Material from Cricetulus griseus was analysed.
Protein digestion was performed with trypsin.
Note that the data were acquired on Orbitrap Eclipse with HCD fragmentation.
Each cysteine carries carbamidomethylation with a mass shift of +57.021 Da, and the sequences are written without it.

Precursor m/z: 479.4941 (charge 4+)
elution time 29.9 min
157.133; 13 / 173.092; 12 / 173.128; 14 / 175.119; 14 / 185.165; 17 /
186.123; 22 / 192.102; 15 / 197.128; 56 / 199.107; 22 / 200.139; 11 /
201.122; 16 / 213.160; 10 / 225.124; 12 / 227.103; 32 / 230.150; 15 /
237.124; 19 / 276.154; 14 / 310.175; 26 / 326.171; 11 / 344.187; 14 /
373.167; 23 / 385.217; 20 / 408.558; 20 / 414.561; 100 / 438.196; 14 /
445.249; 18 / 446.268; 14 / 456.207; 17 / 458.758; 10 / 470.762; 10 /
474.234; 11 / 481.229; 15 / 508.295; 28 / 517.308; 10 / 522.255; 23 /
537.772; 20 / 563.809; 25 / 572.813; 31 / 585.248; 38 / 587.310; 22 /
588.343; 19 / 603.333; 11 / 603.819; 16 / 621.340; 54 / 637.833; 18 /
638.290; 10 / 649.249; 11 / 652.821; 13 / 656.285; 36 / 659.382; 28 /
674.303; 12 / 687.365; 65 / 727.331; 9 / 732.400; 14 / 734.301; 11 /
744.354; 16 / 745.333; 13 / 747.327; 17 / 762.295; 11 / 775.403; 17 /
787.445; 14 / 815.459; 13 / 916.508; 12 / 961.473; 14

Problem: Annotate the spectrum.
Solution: 173.09 is b3++, 276.15 is y2, 326.17 is internal PEV, 344.19 is y6++, 414.56 is y11+++, 456.21 is b4-H2O, 458.76 is y8++, 508.30 is y9++, 563.81 is y10-H2O++, 572.81 is y10++, 585.25 is b5-H2O, 621.34 is y11++, 656.29 is b6-H2O, 674.30 is b6, 687.37 is y6, 815.46 is y7, 916.51 is y8

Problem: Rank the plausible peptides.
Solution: ESKEEAPEVTKPSQVEK
Certainty: 99%
Probably mixed in: TAQAAAALSR/2 at m/z 480.26, with 175.12 is y1, 446.27 is y4, 517.31 is y5, 588.34 is y6, 659.38 is y7, 787.45 is y8